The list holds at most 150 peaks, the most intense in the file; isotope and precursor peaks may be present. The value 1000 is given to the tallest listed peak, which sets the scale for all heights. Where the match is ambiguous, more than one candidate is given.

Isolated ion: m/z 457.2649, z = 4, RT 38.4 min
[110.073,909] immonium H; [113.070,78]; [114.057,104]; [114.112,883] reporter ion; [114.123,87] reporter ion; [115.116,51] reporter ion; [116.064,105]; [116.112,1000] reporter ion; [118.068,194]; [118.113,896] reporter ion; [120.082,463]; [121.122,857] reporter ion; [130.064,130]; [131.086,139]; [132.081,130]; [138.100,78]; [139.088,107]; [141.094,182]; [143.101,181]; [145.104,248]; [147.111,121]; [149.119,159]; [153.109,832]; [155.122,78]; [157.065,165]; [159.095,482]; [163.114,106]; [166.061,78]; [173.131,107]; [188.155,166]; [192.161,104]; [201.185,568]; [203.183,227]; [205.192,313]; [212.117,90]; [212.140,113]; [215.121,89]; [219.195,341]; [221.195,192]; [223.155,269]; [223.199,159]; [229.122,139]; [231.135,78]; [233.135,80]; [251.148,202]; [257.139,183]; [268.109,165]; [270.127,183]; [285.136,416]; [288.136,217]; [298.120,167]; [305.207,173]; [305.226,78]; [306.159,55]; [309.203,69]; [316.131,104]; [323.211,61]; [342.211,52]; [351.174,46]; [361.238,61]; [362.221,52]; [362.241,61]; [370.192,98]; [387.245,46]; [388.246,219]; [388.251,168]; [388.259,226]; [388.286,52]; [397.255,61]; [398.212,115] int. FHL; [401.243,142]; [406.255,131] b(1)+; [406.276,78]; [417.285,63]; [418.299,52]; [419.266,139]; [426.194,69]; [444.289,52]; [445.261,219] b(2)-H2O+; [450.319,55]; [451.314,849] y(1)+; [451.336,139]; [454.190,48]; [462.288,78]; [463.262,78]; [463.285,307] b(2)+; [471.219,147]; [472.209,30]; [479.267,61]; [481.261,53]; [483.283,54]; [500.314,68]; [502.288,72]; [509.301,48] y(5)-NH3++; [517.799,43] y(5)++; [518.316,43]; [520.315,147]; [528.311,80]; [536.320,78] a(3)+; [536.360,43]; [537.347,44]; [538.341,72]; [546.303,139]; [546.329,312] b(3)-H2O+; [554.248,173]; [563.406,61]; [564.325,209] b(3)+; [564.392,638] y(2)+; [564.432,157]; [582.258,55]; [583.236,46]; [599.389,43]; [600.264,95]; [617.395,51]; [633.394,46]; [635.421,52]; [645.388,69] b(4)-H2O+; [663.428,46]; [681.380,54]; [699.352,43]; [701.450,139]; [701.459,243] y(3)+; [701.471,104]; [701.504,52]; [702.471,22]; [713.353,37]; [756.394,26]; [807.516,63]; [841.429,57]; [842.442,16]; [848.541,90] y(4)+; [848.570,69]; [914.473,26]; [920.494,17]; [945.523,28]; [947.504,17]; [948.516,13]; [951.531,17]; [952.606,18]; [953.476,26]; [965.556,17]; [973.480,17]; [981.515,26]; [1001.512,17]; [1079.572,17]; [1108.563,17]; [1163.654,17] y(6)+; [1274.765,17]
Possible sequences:
* (itraq8)-TGTVEWFHLK(itraq8), probability 99%
Modifications: an iTRAQ 8-plex tag on the N-terminus and an iTRAQ 8-plex tag on K10 | Chemical formula: C72[13C]14H132N20[15N]2O21 | Calculated mass: 1825.0348 Da | Error: -2.3 ppm | Share of listed intensity explained: 36% | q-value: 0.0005 | From protein: Unc-13 homolog D (UNC13D, A0ABI8AF87) | Taxon: Felis catus | Measured neutral mass: 1825.030 Da | Order not shown by the fragments: none

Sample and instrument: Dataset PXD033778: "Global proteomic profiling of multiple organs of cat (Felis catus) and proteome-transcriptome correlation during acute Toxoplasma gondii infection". The specimen is from Felis catus. Cats were orally infected with Toxoplasma gondii PRU cysts or given PBS, and six organs were harvested on day 7 post-infection. iTRAQ 8-plex proteomics compared infected and control cats in each organ. Experimental condition: time: 7 days post-infection. The digesting enzyme was trypsin. MS used: TripleTOF 5600.